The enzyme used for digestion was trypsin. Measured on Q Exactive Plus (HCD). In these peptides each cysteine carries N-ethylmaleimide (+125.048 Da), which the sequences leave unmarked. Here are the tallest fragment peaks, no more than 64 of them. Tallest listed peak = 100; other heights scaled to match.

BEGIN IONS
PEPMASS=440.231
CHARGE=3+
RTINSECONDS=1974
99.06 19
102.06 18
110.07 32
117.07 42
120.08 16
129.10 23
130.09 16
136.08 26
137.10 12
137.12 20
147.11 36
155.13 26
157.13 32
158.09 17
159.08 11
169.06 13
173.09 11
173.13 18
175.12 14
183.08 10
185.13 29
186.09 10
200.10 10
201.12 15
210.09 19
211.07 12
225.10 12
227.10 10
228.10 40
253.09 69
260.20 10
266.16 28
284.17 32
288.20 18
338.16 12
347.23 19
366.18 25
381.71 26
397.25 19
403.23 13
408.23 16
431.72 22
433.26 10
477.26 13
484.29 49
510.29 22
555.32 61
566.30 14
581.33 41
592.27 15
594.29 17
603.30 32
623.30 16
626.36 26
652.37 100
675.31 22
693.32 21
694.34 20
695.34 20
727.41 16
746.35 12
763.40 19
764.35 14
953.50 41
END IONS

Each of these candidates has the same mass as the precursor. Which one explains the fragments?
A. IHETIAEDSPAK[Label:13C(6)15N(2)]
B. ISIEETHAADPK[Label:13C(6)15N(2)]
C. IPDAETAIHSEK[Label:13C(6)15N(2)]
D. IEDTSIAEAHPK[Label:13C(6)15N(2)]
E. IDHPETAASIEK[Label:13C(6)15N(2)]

Option E, IDHPETAASIEK[Label:13C(6)15N(2)].

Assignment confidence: confident, 99%
Fragment ions: {"y1": 155.13, "y2": 284.17, "y3": 397.25, "y4": 484.29, "y5": 555.32, "y6": 626.36, "y7": 727.41, "y9": 953.50, "y9^2": 477.26, "y11^2": 603.30, "b3": 366.18, "b5": 592.27, "b6": 693.32, "b7": 764.35, "y1-H2O": 137.12, "y2-H2O": 266.16, "y11-H2O^2": 594.29, "b6-H2O": 675.31, "b6-H2O^2": 338.16, "b7-H2O": 746.35, "a2": 201.12, "imm. E": 102.06, "imm. H": 110.07}